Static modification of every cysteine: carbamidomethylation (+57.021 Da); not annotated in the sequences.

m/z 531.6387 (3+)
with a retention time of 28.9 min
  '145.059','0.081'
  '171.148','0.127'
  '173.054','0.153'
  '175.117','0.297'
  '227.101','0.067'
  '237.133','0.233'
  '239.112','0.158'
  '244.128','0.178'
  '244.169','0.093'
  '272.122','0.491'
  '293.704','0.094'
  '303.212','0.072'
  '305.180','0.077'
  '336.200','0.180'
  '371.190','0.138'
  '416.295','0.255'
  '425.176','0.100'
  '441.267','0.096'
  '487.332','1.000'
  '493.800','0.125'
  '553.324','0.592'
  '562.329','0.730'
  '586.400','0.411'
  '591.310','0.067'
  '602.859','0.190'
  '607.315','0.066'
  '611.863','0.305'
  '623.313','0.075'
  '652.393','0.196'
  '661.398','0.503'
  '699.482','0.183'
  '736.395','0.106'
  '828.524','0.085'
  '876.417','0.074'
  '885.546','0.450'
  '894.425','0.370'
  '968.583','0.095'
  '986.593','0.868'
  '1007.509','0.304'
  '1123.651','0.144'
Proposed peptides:
1. DGVVVHTGELVALKR, probability 99%
Chemical formula: C70H121N21O21
Theoretical neutral mass: 1591.9046 Da
Bonds covered: 13 of 14
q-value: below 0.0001
Protein: Translation initiation factor IF-2 (infB, A5FJF9)
Residues: 899-913
Annotation: a(2) (145.06) | b(2) (173.05) | y(1) (175.12) | internal-VH (237.13) | internal-HT (239.11) | a(3) (244.13) | y(4)^2 (244.17) | b(3) (272.12) | y(5)^2 (293.70) | y(2) (303.21) | internal-VVH (336.20) | b(4) (371.19) | y(3) (416.30) | internal-HTGE (425.18) | y(12)^3 (441.27) | y(4) (487.33) | y(9)^2 (493.80) | y(10)-H2O^2 (553.32) | y(10)^2 (562.33) | y(5) (586.40) | y(11)-H2O^2 (602.86) | b(6) (607.32) | y(11)^2 (611.86) | y(12)-H2O^2 (652.39) | y(12)^2 (661.40) | y(6) (699.48) | y(7) (828.52) | b(9)-H2O (876.42) | y(8) (885.55) | b(9) (894.43) | y(9)-H2O (968.58) | y(9) (986.59) | b(10) (1007.51) | y(10) (1123.65)

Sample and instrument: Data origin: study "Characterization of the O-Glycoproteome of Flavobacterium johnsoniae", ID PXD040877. organism=Flavobacterium johnsoniae UW101. Sample conditions: strain: UW101; material: soluble fraction; extract: SDS-PAGE gel bands, trypsin digest. enzyme=trypsin. Spectrometer: Orbitrap Fusion Lumos.